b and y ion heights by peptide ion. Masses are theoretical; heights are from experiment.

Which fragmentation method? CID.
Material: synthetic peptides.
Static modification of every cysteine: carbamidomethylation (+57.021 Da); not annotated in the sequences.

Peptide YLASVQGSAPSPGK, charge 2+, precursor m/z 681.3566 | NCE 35
add_peak(204.13, 0.020) [y2]
add_peak(277.15, 0.210) [b2]
add_peak(301.19, 0.400) [y3]
add_peak(348.19, 0.120) [b3]
add_peak(388.22, 0.050) [y4]
add_peak(414.71, 0.020) [y9++]
add_peak(435.22, 0.070) [b4]
add_peak(464.25, 0.020) [y10++]
add_peak(485.27, 0.760) [y5]
add_peak(507.76, 0.030) [y11++]
add_peak(534.29, 0.230) [b5]
add_peak(543.28, 0.220) [y12++]
add_peak(556.31, 0.280) [y6]
add_peak(599.82, 0.040) [y13++]
add_peak(643.34, 0.160) [y7]
add_peak(662.35, 0.210) [b6]
add_peak(700.36, 0.830) [y8]
add_peak(719.37, 0.040) [b7]
add_peak(806.40, 0.070) [b8]
add_peak(828.42, 1.000) [y9]
add_peak(877.44, 0.300) [b9]
add_peak(927.49, 0.260) [y10]
add_peak(974.49, 0.030) [b10]
add_peak(1014.52, 0.480) [y11]
add_peak(1061.53, 0.370) [b11]
add_peak(1085.56, 0.620) [y12]
add_peak(1215.60, 0.030) [b13]

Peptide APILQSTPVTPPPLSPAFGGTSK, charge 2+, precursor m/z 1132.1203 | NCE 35
add_peak(395.27, 0.020) [b4]
add_peak(449.24, 0.030) [y5]
add_peak(523.32, 0.050) [b5]
add_peak(579.81, 0.020) [y12++]
add_peak(596.30, 0.030) [y6]
add_peak(610.36, 0.020) [b6]
add_peak(628.34, 0.010) [y13++]
add_peak(678.86, 0.020) [y14++]
add_peak(711.40, 0.060) [b7]
add_peak(764.39, 0.120) [y8]
add_peak(776.92, 0.020) [y16++]
add_peak(808.46, 0.010) [b8]
add_peak(827.45, 0.020) [y17++]
add_peak(851.43, 0.070) [y9]
add_peak(870.96, 0.040) [y18++]
add_peak(907.52, 0.080) [b9]
add_peak(934.99, 0.030) [y19++]
add_peak(964.51, 0.060) [y10]
add_peak(991.53, 0.080) [y20++]
add_peak(1008.57, 0.240) [b10]
add_peak(1048.08, 0.020) [y21++]
add_peak(1061.56, 0.030) [y11]
add_peak(1096.60, 0.070) [y22++]
add_peak(1105.63, 0.070) [b11]
add_peak(1158.62, 0.060) [y12]
add_peak(1202.68, 0.010) [b12]
add_peak(1255.67, 1.000) [y13]
add_peak(1356.72, 0.170) [y14]
add_peak(1412.81, 0.040) [b14]
add_peak(1455.78, 0.030) [y15]
add_peak(1499.85, 0.060) [b15]
add_peak(1552.84, 0.600) [y16]
add_peak(1596.90, 0.020) [b16]
add_peak(1653.88, 0.070) [y17]
add_peak(1667.94, 0.030) [b17]
add_peak(1740.92, 0.050) [y18]
add_peak(1815.01, 0.030) [b18]
add_peak(1868.98, 0.020) [y19]

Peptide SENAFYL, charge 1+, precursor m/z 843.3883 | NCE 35
add_peak(295.17, 0.030) [y2]
add_peak(331.12, 0.060) [b3]
add_peak(402.16, 0.110) [b4]
add_peak(442.23, 0.030) [y3]
add_peak(513.27, 0.040) [y4]
add_peak(549.23, 0.770) [b5]
add_peak(627.31, 0.030) [y5]
add_peak(712.29, 1.000) [b6]

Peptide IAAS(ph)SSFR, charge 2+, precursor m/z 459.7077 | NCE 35
add_peak(175.12, 0.010) [y1]
add_peak(185.13, 0.330) [b2]
add_peak(256.17, 0.050) [b3]
add_peak(322.19, 0.010) [y2]
add_peak(332.13, 0.170) [y5++]
add_peak(367.65, 0.550) [y6++]
add_peak(403.17, 0.050) [y7++]
add_peak(409.22, 0.020) [y3]
add_peak(423.16, 0.020) [b4]
add_peak(663.25, 0.080) [y5]
add_peak(734.29, 1.000) [y6]
add_peak(805.32, 0.100) [y7]

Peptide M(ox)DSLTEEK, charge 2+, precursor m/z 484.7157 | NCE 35
add_peak(147.11, 0.091) [y1]
add_peak(263.07, 0.697) [b2]
add_peak(276.16, 0.606) [y2]
add_peak(310.17, 0.030) [y5++]
add_peak(350.10, 0.242) [b3]
add_peak(353.68, 0.121) [y6++]
add_peak(405.20, 0.364) [y3]
add_peak(463.19, 1.000) [b4]
add_peak(506.25, 0.849) [y4]
add_peak(564.23, 0.121) [b5]
add_peak(619.33, 0.455) [y5]
add_peak(693.28, 0.182) [b6]
add_peak(706.36, 0.970) [y6]
add_peak(821.39, 0.333) [y7]
add_peak(822.32, 0.242) [b7]

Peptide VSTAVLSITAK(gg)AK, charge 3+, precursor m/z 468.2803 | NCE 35
add_peak(147.11, 0.030) [y1]
add_peak(187.11, 0.180) [b2]
add_peak(218.15, 0.100) [y2]
add_peak(266.17, 0.050) [y4++]
add_peak(288.16, 0.020) [b3]
add_peak(316.69, 0.390) [y5++]
add_peak(359.19, 0.090) [b4]
add_peak(373.23, 0.200) [y6++]
add_peak(416.75, 0.110) [y7++]
add_peak(458.26, 0.110) [b5]
add_peak(460.29, 0.410) [y3]
add_peak(473.29, 0.030) [y8++]
add_peak(522.82, 0.150) [y9++]
add_peak(531.32, 0.510) [y4]
add_peak(558.34, 0.140) [y10++]
add_peak(571.34, 0.180) [b6]
add_peak(593.35, 0.030) [b11++]
add_peak(608.87, 1.000) [y11++]
add_peak(628.86, 0.030) [b12++]
add_peak(632.37, 0.770) [y5]
add_peak(652.38, 0.610) [y12++]
add_peak(658.38, 0.070) [b7]
add_peak(745.46, 0.060) [y6]
add_peak(771.46, 0.030) [b8]
add_peak(832.49, 0.060) [y7]
add_peak(945.57, 0.020) [y8]

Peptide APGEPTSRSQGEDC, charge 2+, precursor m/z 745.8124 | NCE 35
add_peak(226.12, 0.010) [b3]
add_peak(294.08, 0.103) [y2]
add_peak(355.16, 0.381) [b4]
add_peak(426.17, 0.052) [y7++]
add_peak(480.14, 0.165) [y4]
add_peak(506.25, 0.082) [b10++]
add_peak(520.21, 0.031) [y9++]
add_peak(553.26, 0.082) [b6]
add_peak(568.74, 0.268) [y10++]
add_peak(599.28, 0.309) [b12++]
add_peak(656.79, 1.000) [b13++]
add_peak(661.77, 0.289) [y12++]
add_peak(695.23, 0.072) [y6]
add_peak(710.29, 0.619) [y13++]
add_peak(796.39, 0.072) [b8]
add_peak(851.33, 0.082) [y7]
add_peak(883.43, 0.082) [b9]
add_peak(938.36, 0.041) [y8]
add_peak(1011.49, 0.309) [b10]
add_peak(1039.41, 0.062) [y9]
add_peak(1068.51, 0.062) [b11]
add_peak(1136.46, 1.000) [y10]
add_peak(1197.55, 0.134) [b12]
add_peak(1312.58, 0.062) [b13]
add_peak(1322.53, 0.175) [y12]

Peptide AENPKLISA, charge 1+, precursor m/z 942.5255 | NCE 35
add_peak(412.18, 0.010) [b4]
add_peak(540.28, 0.060) [b5]
add_peak(628.40, 0.210) [y6]
add_peak(653.36, 0.370) [b6]
add_peak(742.45, 0.110) [y7]
add_peak(766.45, 1.000) [b7]
add_peak(853.48, 0.340) [b8]
add_peak(871.49, 0.040) [y8]